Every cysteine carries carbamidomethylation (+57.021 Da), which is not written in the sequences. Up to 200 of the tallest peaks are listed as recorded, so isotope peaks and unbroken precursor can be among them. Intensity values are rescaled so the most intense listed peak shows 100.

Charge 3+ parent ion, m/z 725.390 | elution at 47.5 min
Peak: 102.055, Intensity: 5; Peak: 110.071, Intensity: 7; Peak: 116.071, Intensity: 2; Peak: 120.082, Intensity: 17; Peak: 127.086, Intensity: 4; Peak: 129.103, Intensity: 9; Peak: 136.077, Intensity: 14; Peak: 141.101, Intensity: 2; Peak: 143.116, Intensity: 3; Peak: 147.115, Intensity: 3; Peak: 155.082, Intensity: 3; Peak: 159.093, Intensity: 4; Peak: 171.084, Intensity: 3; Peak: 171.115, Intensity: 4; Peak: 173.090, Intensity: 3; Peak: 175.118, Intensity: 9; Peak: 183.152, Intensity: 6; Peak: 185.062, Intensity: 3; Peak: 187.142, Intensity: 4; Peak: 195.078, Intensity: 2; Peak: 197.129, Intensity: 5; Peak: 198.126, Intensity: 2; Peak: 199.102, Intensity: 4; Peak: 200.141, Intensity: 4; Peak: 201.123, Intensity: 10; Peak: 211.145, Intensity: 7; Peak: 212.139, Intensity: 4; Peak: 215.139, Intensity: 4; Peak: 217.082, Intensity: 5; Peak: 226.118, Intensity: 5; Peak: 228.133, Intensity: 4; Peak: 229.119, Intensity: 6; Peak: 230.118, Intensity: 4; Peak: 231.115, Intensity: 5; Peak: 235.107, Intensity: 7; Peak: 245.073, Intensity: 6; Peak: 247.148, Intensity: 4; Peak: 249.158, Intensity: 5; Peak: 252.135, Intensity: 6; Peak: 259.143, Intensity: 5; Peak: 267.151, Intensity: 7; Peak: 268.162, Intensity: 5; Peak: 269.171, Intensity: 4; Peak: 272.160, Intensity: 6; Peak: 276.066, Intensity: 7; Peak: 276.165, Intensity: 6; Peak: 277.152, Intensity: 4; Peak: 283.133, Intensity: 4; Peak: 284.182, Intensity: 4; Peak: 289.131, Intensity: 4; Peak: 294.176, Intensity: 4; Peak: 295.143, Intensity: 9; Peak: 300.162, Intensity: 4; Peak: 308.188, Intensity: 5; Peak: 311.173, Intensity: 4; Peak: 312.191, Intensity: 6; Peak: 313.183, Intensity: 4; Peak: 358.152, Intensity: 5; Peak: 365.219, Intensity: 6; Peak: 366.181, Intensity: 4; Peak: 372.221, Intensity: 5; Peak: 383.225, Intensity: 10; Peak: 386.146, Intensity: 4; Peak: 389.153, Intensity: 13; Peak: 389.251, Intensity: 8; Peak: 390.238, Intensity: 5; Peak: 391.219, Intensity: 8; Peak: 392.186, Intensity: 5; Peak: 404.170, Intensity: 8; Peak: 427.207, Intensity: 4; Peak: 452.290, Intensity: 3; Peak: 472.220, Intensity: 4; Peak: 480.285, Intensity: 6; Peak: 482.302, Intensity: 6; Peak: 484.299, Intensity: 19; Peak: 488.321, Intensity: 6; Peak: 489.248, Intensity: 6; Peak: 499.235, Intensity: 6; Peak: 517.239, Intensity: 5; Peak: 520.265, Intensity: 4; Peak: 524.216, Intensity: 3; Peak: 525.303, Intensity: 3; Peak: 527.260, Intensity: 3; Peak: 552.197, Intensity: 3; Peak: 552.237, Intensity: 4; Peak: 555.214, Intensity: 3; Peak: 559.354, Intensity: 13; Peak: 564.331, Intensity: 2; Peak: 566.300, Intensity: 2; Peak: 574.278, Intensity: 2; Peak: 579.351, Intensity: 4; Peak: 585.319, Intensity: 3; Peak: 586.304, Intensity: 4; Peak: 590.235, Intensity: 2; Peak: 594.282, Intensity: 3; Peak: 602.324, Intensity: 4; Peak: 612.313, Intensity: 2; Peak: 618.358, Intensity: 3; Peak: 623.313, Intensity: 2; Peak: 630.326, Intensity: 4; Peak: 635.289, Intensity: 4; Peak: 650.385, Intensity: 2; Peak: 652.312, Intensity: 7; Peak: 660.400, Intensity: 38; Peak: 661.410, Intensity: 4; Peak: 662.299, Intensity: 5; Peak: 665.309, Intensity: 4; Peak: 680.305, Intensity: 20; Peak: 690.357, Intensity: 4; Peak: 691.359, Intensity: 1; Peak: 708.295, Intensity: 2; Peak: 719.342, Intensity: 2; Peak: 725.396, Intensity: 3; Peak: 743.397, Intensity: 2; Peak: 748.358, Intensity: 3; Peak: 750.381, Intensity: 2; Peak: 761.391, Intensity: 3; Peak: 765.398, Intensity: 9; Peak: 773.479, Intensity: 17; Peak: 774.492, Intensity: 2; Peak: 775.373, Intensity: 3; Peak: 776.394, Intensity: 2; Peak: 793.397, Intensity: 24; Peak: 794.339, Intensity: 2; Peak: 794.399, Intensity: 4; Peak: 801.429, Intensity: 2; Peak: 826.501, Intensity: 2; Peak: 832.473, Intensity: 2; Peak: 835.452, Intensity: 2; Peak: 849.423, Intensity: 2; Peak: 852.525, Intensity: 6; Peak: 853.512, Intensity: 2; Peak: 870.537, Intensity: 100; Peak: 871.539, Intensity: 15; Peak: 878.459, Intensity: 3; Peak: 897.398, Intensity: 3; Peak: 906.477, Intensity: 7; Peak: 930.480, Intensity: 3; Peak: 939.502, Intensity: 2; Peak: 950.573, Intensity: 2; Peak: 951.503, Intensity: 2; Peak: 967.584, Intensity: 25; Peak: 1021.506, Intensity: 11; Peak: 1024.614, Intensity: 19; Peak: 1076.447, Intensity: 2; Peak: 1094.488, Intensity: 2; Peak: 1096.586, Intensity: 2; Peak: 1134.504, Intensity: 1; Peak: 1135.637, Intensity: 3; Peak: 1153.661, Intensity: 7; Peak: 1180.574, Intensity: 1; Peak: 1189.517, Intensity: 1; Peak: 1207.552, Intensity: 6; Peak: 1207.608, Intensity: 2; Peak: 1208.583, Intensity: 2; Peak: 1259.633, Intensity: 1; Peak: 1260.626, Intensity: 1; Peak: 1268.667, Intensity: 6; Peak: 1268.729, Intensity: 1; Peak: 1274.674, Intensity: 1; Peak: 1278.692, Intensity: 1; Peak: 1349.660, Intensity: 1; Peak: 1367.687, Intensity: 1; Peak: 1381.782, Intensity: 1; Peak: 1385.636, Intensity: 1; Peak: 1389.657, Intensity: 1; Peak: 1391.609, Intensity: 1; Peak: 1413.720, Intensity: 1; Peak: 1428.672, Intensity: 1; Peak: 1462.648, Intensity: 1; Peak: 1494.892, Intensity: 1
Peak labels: 175.118 [y1 +R]; 276.165 [y2 +T]; 389.251 [y3 +L]; 488.321 [y4 +V]; 559.354 [y5 +A]; 660.400 [y6 +T]; 773.479 [y7 +L]; 870.537 [y8 +P]; 967.584 [y9 +P]; 484.299 [y9 2+]; 1024.614 [y10 +G]; 1153.661 [y11 +E]; 1268.667 [y12 +D]; 1381.782 [y13 +L]; 289.131 [b2 +KC]; 517.239 [b4 +DL]; 680.305 [b5 +Y]; 793.397 [b6 +L]; 906.477 [b7 +L]; 1021.506 [b8 +D]; 1207.552 [b10 +EG]; 259.143 [y2-NH3]; 372.221 [y3-NH3]; 852.525 [y8-H2O]; 853.512 [y8-NH3]; 950.573 [y9-NH3]; 1135.637 [y11-H2O]; 386.146 [b3-H2O]; 499.235 [b4-H2O]; 662.299 [b5-H2O]; 775.373 [b6-H2O]; 489.248 [a4]; 652.312 [a5]; 765.398 [a6]; 127.086 [int(GP-CO)]; 155.082 [int(GP)]; 173.090 [int(TA)]; 187.142 [int(LT-CO)]; 197.129 [int(LT-H2O)]; 201.123 [int(DL-CO)]; 211.145 [int(PL)]; 215.139 [int(LT)]; 229.119 [int(DL)]; 249.158 [int(LY-CO)]; 252.135 [int(GPP)]; 272.160 [int(TAV)]; 276.066 [int(CD)]; 277.152 [int(LY)]; 312.191 [int(PLT)]; 365.219 [int(GPPL)]; 383.225 [int(PLTA)]; 390.238 [int(LYL)]; 579.351 [int(PPLTAV)]; 102.055 [imm. E]; 136.077 [imm. Y]; 661.410 [y6 iso1]; 794.399 [b6 iso1]; 871.539 [y8 iso1]
Plausible peptides:
1. KCDLYLLDEGPPLTAVLTR | firm, 99%
Modified residues: only the fixed ones
Theoretical neutral mass: 2173.1453 Da
Matched intensity: 59%
Protein: Pyruvate dehydrogenase E1 component subunit alpha (PDHA2, G1SHS1)
Organism: Oryctolagus cuniculus

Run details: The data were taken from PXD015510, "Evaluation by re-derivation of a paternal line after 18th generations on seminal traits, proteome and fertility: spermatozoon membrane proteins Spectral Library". This one is from Oryctolagus cuniculus cuniculus. Experimental condition: strain: paternal line R; material: spermatozoa. Peptides were produced with trypsin as the protease. Measured on TripleTOF 5600.